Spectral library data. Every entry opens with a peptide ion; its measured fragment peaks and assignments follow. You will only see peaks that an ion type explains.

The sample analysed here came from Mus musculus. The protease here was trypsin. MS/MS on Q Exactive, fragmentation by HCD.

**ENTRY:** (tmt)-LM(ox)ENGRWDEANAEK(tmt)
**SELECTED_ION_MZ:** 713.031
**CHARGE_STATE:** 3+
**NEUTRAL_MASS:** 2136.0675
* 102.055 5.0 (imm E)
* 112.087 1.5 (imm R-NH3)
* 159.092 9.2 (imm W)
* 230.171 100.0 (whole tag)
* 315.260 14.6 (a1)
* 343.255 13.2 (b1)
* 376.276 35.9 (y1)
* 426.291 5.5 (b2-CH4SO)
* 487.309 4.0 (y2-H2O)
* 505.319 11.7 (y2)
* 555.335 8.6 (b3-CH4SO)
* 576.358 9.9 (y3)
* 669.376 3.0 (b4-CH4SO)
* 673.376 4.3 (y4-NH3)
* 690.398 9.2 (y4)
* 691.698 54.1 (precursor-CH4SO+++)
* 743.425 1.5 (y5-H2O)
* 759.880 3.5 (y11++)
* 760.381 3.9 (y11++ isotope)
* 761.439 9.1 (y5)
* 872.466 3.6 (y6-H2O)
* 890.481 11.3 (y6)
* 929.473 3.6 (b6-NH3)
* 1005.507 3.3 (y7)
Estimated confidence: 0.99

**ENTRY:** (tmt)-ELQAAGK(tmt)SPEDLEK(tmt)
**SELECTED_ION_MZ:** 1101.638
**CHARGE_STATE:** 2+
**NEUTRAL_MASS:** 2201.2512
* 230.171 100.0 (whole tag)
* 331.218 14.2 (a1)
* 359.213 34.5 (b1)
* 376.276 53.1 (y1)
* 472.296 27.2 (b2)
* 505.319 7.9 (y2)
* 572.360 7.4 (a3)
* 600.355 39.2 (b3)
* 618.402 48.3 (y3)
* 671.393 21.9 (b4)
* 716.397 4.1 (y4-NH3)
* 742.434 6.5 (b5)
* 792.934 6.3 (b11++)
* 793.437 18.2 (y11-NH3++)
* 922.526 6.6 (y13++)
* 959.528 26.2 (y6)
* 1046.555 17.0 (y7)
* 1156.704 14.4 (b7)
* 1225.734 4.5 (b8-H2O)
* 1243.738 7.2 (b8)
* 1585.868 6.3 (y11-NH3)
Estimated confidence: 0.99

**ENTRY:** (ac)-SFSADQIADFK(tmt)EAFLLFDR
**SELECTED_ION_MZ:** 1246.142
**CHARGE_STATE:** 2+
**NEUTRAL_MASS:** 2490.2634
* 112.087 4.1 (imm R-NH3)
* 120.081 100.0 (imm F)
* 141.066 2.4 (internal-SA-H2O)
* 157.109 2.6 (y1-H2O)
* 158.093 7.3 (y1-NH3)
* 159.077 6.9 (internal-SA)
* 175.119 54.8 (y1)
* 187.072 3.0 (internal-AD)
* 191.118 1.9 (internal-AF-CO)
* 207.113 4.3 (internal-FS-CO)
* 217.097 24.9 (internal-FS-H2O)
* 219.113 2.0 (internal-AF)
* 230.170 21.6 (whole tag)
* 233.165 3.2 (internal-FL-CO)
* 235.108 7.3 (internal-FS)
* 244.093 7.7 (internal-DQ)
* 259.108 28.5 (b2-H2O)
* 261.160 2.6 (internal-FL)
* 263.103 2.4 (internal-DF)
* 273.120 5.5 (y2-NH3)
* 274.104 8.3 (internal-SAD)
* 277.119 9.0 (b2)
* 290.146 3.6 (y2)
* 315.130 2.7 (internal-ADQ)
* 332.197 2.8 (internal-AFL)
* 336.156 4.3 (a3)
* 346.140 52.0 (b3-H2O)
* 364.150 12.7 (b3)
* 402.161 3.0 (internal-SADQ)
* 417.177 26.3 (b4-H2O)
* 420.188 5.0 (y3-NH3)
* 421.171 12.2 (internal-FSAD)
* 435.188 7.0 (b4)
* 437.215 6.6 (y3)
* 487.307 1.6 (internal-K(tmt)E)
* 505.334 2.8 (internal-FK(tmt))
* 532.203 4.0 (b5-H2O)
* 533.272 2.2 (y4-NH3)
* 550.212 4.5 (b5)
* 550.299 7.8 (y4)
* 634.376 3.5 (internal-FK(tmt)E)
* 663.382 4.8 (y5)
* 684.399 2.2 (y9++)
* 705.413 2.9 (internal-FK(tmt)EA)
* 757.932 21.1 (y10++)
* 758.434 25.9 (y10++ isotope)
* 791.357 2.5 (b7)
* 810.451 3.9 (y6)
* 815.447 2.2 (y11++)
* 815.949 2.9 (y11++ isotope)
* 850.964 2.5 (y12++)
* 851.465 3.2 (y12++ isotope)
* 881.489 10.1 (y7)
* 963.027 5.6 (y14-NH3++)
* 963.527 8.6 (y14-NH3++ isotope)
* 971.535 2.6 (y14++)
* 972.039 3.8 (y14++ isotope)
* 1010.534 4.6 (y8)
* 1367.794 1.5 (y9)
* 1514.859 2.9 (y10)
* 1515.864 3.4 (y10 isotope)
* 1700.926 2.5 (y12)
* 1701.924 3.4 (y12 isotope)
Estimated confidence: 0.99

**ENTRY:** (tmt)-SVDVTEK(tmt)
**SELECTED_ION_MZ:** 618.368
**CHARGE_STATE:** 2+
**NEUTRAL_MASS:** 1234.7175
* 230.170 100.0 (whole tag)
* 289.207 11.3 (a1)
* 317.202 34.5 (b1)
* 359.249 1.1 (y1-NH3)
* 376.276 43.2 (y1)
* 388.276 9.6 (a2)
* 398.261 2.2 (b2-H2O)
* 416.271 13.2 (b2)
* 487.308 2.1 (y2-H2O)
* 505.319 17.6 (y2)
* 513.287 1.2 (b3-H2O)
* 531.298 84.5 (b3)
* 602.373 3.5 (a4)
* 606.367 24.2 (y3)
* 609.361 5.8 (precursor-H2O++)
* 630.366 15.6 (b4)
* 705.435 31.5 (y4)
* 713.403 1.1 (b5-H2O)
* 731.414 9.6 (b5)
* 803.430 2.1 (y5-NH3)
* 820.462 11.2 (y5)
* 832.460 2.9 (a6)
* 842.447 2.4 (b6-H2O)
* 860.459 10.6 (b6)
* 919.533 4.8 (y6)
Estimated confidence: 0.99

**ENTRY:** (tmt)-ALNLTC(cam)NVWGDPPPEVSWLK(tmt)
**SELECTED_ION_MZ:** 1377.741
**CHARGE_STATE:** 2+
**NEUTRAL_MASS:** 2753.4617
* 133.043 1.2 (imm C(cam))
* 159.092 7.1 (imm W)
* 167.118 3.7 (internal-PP-CO)
* 195.113 10.0 (internal-PP)
* 199.108 4.0 (internal-PE-CO)
* 227.103 11.9 (internal-PE)
* 228.134 2.8 (internal-LN)
* 230.170 100.0 (whole tag)
* 262.086 2.8 (internal-TC(cam))
* 273.213 29.9 (a1)
* 274.119 2.5 (internal-SW)
* 275.081 2.5 (internal-C(cam)N)
* 301.208 64.4 (b1)
* 324.156 10.7 (internal-PPE)
* 326.171 3.8 (internal-PEV)
* 374.150 2.3 (internal-C(cam)NV)
* 376.128 2.7 (internal-TC(cam)N)
* 376.276 56.4 (y1)
* 386.297 11.6 (a2)
* 414.292 36.7 (b2)
* 421.209 11.6 (internal-PPPE)
* 423.224 11.5 (internal-PPEV)
* 489.360 31.1 (y2)
* 500.340 12.1 (a3)
* 510.256 3.1 (internal-PPEVS)
* 520.277 9.5 (internal-PPPEV)
* 528.335 77.6 (b3)
* 607.308 2.7 (internal-PPPEVS)
* 613.424 17.4 (a4)
* 641.419 36.3 (b4)
* 675.440 18.9 (y3)
* 714.469 4.0 (a5)
* 724.454 5.1 (b5-H2O)
* 742.467 19.2 (b5)
* 762.472 25.6 (y4)
* 861.540 11.2 (y5)
* 874.501 5.9 (a6)
* 884.486 2.6 (b6-H2O)
* 902.500 9.3 (b6)
* 988.545 6.2 (a7)
* 999.513 3.7 (b7-NH3)
* 1016.541 35.1 (b7)
* 1087.628 19.1 (y7)
* 1115.608 15.3 (b8)
* 1184.686 14.0 (y8)
* 1263.725 3.6 (y9-H2O)
* 1281.741 43.8 (y9)
* 1301.688 2.1 (b9)
* 1302.681 2.7 (b9 isotope)
* 1358.700 2.3 (b10)
* 1456.717 3.8 (b11-NH3)
* 1473.738 10.5 (b11)
Estimated confidence: 0.99